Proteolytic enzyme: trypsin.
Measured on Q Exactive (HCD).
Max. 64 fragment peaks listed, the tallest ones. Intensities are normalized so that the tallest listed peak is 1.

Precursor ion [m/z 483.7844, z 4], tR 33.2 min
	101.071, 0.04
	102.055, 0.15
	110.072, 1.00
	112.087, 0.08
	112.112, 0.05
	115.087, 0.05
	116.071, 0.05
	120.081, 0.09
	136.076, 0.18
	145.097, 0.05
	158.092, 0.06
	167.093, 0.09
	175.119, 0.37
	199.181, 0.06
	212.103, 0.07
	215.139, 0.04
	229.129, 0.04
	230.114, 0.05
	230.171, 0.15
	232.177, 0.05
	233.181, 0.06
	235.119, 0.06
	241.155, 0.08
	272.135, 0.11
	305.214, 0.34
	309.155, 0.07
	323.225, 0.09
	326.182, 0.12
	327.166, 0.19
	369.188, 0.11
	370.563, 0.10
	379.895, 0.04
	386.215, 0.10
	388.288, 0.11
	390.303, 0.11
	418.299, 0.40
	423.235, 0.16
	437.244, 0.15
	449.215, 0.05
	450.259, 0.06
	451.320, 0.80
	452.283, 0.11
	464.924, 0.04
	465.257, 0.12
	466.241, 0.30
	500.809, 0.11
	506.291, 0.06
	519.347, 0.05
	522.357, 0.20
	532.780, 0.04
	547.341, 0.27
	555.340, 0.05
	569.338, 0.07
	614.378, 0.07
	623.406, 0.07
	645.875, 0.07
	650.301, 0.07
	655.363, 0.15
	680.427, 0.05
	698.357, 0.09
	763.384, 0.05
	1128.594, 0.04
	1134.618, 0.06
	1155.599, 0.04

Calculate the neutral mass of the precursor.
Taking the proton mass 1.00728 off the m/z and then multiplying by 4 gives 1931.108 Da.

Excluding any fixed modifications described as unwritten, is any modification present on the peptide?
Yes. Modification list: a TMTpro tag on the N-terminus and a TMTpro tag on K12.

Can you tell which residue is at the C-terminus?
K (lysine).

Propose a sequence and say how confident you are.
  (tmtpro)-LELSRPHGDTAK(tmtpro): 99%

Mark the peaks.
451.32 is y1 | 522.36 is y2 | 623.41 is y3 | 418.30 is b1 | 547.34 is b2 | 452.28 is b5++ | 500.81 is b6++ | 569.34 is b7++ | 379.90 is b7+++ | 655.36 is b9++ | 437.24 is b9+++ | 390.30 is a1 | 519.35 is a2 | 235.12 is internal-PH | 102.06 is immonium E | 110.07 is immonium H | 112.09 is immonium R-NH3 | 305.21 is tag ion

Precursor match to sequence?
The error is 0.0 ppm relative to the theoretical m/z of 483.7844.

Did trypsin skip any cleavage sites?
None were missed.

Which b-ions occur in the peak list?
b1, b2, b5, b6, b7 and b9.

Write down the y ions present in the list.
y1, y2 and y3.